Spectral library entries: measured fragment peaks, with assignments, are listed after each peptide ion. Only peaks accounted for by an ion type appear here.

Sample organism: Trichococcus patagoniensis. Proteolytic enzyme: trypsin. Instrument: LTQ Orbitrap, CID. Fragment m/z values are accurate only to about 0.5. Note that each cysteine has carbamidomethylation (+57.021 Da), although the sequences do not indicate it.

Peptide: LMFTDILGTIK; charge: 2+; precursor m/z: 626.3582
(245.2,0.131) b2,(418.4,0.114) y4,(608.3,0.438) b5,(759.5,0.114) y7,(834.4,0.075) b7,(860.5,0.297) y8
(1007.3,1.000) y9
Confidence: 99%